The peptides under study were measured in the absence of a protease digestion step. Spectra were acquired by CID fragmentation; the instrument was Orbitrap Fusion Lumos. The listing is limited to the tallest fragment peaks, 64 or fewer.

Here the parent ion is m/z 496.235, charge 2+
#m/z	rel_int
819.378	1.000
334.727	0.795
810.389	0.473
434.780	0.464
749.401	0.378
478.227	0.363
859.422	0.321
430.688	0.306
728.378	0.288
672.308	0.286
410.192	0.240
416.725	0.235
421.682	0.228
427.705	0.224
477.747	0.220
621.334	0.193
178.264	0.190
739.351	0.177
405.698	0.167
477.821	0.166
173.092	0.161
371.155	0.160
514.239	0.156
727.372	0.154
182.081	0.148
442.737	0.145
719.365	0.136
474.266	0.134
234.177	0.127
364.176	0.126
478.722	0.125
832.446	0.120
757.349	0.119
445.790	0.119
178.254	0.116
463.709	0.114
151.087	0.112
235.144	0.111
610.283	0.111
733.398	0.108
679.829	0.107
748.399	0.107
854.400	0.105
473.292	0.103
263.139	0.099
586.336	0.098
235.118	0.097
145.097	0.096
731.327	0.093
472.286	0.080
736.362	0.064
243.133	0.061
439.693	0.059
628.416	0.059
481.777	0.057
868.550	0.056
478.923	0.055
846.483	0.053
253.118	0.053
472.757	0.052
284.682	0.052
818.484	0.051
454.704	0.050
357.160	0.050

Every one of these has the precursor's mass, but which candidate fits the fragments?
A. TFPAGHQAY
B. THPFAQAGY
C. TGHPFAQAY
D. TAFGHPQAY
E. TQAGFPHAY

The peptide is TAFGHPQAY (D). The b and y ion matches total 5 for A, 3 for B, 5 for C, 11 for D and 5 for E.

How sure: very strong, 99%
Annotation: 182.081 -> y(1), 253.118 -> y(2), 478.227 -> y(4), 672.308 -> y(6), 819.378 -> y(7), 410.192 -> y(7)^2+, 173.092 -> b(2), 514.239 -> b(5), 739.351 -> b(7), 810.389 -> b(8), 405.698 -> b(8)^2+, 145.097 -> a(2)